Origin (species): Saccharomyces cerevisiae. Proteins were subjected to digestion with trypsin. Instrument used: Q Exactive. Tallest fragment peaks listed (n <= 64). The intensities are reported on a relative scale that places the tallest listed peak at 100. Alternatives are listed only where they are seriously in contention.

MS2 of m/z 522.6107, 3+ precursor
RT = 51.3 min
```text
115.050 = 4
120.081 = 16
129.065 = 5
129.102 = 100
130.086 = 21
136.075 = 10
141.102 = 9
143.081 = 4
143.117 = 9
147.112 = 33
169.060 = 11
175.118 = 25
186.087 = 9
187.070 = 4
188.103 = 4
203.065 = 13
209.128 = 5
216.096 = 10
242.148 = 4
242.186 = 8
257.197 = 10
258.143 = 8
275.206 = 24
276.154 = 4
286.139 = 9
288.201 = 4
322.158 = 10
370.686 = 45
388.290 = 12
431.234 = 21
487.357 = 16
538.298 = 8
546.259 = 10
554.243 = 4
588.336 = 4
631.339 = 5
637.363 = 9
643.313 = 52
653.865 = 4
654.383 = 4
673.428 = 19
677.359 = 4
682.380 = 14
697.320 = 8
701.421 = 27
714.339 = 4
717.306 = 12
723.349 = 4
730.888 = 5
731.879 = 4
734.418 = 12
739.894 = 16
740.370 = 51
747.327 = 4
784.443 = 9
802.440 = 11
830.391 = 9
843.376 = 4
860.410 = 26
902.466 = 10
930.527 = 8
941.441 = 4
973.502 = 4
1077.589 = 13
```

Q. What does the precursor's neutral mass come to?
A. The m/z less the proton mass (1.00728), all multiplied by 3, is 1564.810 Da.

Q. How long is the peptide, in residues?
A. Residue count: 14.

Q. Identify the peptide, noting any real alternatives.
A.
1. SN(deam)GTKFEQGEVIKK, confident, 99%

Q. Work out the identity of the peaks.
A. 129.102 y(1)-H2O, 147.112 y(1), 275.206 y(2), 130.086 y(1)-NH3, 739.894 y(13)++, 120.081 immonium F, 487.357 y(4), 682.380 y(12)++, 1077.589 y(9), 203.065 b(2), 388.290 y(3), 257.197 y(2)-H2O, 286.139 GEV internal, 930.527 y(8), 730.888 y(13)-H2O++, 747.327 b(7)-H2O, 653.865 y(11)++

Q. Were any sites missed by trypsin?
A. Missed after K5 and K13; count 2.